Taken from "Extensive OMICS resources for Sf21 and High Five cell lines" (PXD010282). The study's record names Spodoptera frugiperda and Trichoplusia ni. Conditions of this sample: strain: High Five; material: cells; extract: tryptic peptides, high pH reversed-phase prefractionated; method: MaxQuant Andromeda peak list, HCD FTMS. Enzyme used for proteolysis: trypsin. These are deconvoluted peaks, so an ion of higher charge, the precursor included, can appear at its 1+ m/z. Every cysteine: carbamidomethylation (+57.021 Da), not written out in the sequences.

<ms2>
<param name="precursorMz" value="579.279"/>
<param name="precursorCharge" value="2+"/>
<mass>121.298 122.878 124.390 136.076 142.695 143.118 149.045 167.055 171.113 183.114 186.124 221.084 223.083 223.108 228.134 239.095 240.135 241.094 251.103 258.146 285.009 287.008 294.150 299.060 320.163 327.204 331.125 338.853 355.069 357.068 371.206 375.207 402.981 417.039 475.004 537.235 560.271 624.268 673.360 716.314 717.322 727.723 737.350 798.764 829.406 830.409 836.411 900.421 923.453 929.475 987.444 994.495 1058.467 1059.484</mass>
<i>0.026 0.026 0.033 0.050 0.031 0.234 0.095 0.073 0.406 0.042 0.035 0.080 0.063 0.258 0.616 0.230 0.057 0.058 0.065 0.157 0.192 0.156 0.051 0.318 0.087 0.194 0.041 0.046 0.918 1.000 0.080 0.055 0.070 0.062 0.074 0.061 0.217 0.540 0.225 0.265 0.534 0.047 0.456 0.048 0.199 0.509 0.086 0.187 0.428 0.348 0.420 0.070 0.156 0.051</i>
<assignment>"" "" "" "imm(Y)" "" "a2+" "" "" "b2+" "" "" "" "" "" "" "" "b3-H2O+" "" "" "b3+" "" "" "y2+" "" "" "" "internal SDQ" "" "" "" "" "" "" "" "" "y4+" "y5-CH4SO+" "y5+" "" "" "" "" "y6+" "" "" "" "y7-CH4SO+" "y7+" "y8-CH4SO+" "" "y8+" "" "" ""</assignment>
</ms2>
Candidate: VASYISDQM[Oxidation]K
Posterior probability: 99%
Elemental formula: C49H80N12O18S | Theoretical neutral mass: 1156.5434 Da | Cleavages seen: 6 of 9 | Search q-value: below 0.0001 | From protein: Glutaminyl-peptide cyclotransferase (LOC113492186, A0A7E5VAM5) | Location: 76-85 | Protein's organism: Trichoplusia ni | Measured neutral mass: 1156.543 Da | Residues whose order the peaks leave open: V1-A2, D7-Q8, M9-K10